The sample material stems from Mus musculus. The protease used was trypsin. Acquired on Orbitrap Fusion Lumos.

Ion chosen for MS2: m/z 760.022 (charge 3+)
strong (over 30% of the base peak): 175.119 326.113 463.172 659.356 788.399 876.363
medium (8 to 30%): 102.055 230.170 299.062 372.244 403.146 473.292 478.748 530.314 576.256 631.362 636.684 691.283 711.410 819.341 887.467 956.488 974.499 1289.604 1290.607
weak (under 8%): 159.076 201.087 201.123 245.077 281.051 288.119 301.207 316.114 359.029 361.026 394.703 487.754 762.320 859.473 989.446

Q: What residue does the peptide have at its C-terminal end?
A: The residue is arginine (R).

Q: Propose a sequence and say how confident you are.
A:
#1 (+229.16)-AATGEEVSAEDLGGADLHC(+47.98)R (0.90)

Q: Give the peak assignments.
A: imm E = 102.055, TG internal = 159.076, y(1) = 175.119, AE internal = 201.087, whole tag = 230.170, ED internal = 245.077, TGE internal = 288.119, b(1) = 301.207, GEE internal = 316.114, y(2) = 326.113, b(2) = 372.244, SAED internal = 403.146, y(3) = 463.172, b(3) = 473.292, b(4) = 530.314, y(4) = 576.256, a(5) = 631.362, b(5) = 659.356, y(5) = 691.283, y(6) = 762.320, b(6) = 788.399, y(7) = 819.341, a(7) = 859.473, y(8) = 876.363, b(7) = 887.467, b(8)-H2O = 956.488, b(8) = 974.499, y(9) = 989.446, b(11) = 1289.604, b(11) iso1 = 1290.607

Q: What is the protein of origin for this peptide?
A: Methylcrotonoyl-CoA carboxylase beta chain, mitochondrial (Mccc2, Q3ULD5), residues 249 to 268.